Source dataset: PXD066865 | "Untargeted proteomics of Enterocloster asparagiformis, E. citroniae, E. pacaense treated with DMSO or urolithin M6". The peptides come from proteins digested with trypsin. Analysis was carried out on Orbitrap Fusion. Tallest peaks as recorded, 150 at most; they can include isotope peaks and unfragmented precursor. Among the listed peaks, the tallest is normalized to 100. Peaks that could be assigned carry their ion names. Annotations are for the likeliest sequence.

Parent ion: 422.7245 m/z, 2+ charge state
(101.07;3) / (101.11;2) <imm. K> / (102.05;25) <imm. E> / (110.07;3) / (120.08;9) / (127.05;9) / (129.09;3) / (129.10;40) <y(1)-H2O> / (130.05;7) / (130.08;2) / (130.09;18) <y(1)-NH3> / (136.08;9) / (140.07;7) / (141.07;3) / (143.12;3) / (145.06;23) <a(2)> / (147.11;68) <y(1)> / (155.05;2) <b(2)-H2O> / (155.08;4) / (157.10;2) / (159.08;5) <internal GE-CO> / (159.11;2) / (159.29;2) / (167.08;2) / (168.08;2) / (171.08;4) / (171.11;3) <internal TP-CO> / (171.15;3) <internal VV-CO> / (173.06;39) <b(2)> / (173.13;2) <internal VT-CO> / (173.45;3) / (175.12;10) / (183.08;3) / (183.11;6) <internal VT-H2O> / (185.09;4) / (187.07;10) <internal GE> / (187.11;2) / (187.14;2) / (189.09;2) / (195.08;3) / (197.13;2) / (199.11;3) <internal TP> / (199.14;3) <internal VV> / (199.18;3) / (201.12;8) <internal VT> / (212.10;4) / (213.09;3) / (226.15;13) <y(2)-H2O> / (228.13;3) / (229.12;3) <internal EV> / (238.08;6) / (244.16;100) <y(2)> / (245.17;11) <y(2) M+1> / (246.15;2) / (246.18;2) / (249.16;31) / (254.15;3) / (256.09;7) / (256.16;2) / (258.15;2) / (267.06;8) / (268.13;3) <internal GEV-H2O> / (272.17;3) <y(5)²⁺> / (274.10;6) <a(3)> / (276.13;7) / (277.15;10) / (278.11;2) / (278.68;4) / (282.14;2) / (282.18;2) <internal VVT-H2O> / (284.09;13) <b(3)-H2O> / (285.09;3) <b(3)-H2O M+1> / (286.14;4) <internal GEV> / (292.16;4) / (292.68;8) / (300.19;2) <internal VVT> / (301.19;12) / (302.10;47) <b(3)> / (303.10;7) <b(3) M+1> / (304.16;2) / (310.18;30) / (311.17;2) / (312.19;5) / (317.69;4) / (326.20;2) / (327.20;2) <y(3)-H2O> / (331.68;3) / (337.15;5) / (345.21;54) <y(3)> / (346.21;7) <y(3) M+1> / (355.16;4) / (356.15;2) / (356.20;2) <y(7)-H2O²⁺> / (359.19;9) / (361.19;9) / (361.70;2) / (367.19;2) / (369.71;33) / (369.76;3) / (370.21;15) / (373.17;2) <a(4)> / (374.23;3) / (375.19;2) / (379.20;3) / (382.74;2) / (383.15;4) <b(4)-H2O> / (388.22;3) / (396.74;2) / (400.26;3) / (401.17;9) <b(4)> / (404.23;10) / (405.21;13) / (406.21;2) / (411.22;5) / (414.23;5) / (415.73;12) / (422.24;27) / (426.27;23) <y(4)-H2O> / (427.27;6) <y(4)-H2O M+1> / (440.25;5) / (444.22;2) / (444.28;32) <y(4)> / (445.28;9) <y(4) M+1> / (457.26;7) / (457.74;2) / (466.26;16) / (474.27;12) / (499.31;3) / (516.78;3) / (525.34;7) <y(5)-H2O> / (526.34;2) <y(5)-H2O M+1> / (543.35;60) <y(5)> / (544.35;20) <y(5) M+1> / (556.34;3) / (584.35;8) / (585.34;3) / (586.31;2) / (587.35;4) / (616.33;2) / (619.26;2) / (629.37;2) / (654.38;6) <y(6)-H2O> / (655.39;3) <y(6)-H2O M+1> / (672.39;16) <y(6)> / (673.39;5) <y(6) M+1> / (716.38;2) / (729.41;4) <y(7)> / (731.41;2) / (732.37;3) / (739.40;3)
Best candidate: DGEVVTPK [near certain]
Formula: C36H61N9O14 | Precursor error: +0.8 ppm | Measured neutral mass: 843.434 Da